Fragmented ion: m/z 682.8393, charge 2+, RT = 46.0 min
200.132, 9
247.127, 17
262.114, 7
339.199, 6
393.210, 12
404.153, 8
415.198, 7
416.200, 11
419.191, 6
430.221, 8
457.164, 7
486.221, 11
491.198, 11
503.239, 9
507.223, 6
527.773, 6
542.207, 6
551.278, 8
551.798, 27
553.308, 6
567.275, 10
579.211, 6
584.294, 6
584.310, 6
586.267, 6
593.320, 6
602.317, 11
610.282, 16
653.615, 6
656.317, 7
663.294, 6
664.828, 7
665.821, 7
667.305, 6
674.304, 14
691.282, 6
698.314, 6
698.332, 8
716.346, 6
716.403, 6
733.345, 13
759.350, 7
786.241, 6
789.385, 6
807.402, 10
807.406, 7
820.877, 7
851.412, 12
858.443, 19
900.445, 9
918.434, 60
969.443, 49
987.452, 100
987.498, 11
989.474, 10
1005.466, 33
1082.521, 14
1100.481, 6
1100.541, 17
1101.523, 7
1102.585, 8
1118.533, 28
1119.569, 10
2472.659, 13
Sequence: QVSLSSMGQSILD - highly likely, 85% / something unlisted - less likely, 15%
Modified residues: none
Monoisotopic mass: 1363.6653 Da
Error: -0.9 ppm
Cleavages seen: 5 of 12
Taxon: Caulobacter vibrioides
Measured neutral mass: 1363.664 Da
Annotated peaks: b(10)-H2O (987.452), b(9) (918.434), b(10) (1005.466), b(11) (1118.533), b(11)-H2O (1100.541), y(2) (247.127), b(7) (733.345), b(6) (602.317), b(11)-NH3 (1101.523), LSSM internal (419.191), b(6)-H2O (584.310)

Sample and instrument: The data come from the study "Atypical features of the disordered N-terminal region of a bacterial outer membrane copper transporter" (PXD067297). Sampled organism(s): Caulobacter vibrioides NA1000. Experimental condition: strain: NA1000; medium: PYE. The digestion used trypsin. Note that the instrument was timsTOF Pro.